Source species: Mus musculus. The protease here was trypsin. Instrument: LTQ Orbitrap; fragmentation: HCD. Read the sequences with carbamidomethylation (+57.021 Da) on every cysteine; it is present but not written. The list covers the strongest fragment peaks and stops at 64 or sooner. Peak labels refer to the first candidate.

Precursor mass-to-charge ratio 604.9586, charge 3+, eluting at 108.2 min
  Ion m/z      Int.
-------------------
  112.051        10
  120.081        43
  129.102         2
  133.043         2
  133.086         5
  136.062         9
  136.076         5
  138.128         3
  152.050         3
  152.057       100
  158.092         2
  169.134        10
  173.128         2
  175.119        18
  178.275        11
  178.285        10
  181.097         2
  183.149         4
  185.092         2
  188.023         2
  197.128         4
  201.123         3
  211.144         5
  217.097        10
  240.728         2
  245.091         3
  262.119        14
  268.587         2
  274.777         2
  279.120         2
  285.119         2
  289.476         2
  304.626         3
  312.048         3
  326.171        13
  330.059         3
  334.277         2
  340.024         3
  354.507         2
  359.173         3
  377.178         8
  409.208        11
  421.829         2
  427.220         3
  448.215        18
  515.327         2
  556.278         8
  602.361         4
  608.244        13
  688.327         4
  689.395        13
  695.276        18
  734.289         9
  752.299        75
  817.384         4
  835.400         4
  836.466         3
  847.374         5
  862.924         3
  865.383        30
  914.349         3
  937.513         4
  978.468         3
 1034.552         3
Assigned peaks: 120.081: immonium F; 133.043: immonium C(cam); 158.092: y1-NH3; 169.134: internal PV-CO; 175.119: y1; 197.128: internal PV; 245.091: b2-NH3; 262.119: b2; 304.626: y5++; 326.171: internal PVE; 359.173: b3; 377.178: y3; 427.220: internal PVET; 448.215: y4; 608.244: y5; 688.327: b6; 695.276: y6; 734.289: y7-H2O; 752.299: y7; 817.384: b7-H2O; 835.400: b7; 847.374: y8-H2O; 865.383: y8; 978.468: y9
Peptide: FNPVETFLLGSCASDR, 99%
Modifications: only the fixed ones; Precursor error: +1.5 ppm; Backbone bonds with an ion: 11 of 15; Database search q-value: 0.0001; Organism: Mus musculus; Observed mass: 1811.854 Da; Residues the ladder does not order: F1-N2, V4-T6, S14-D15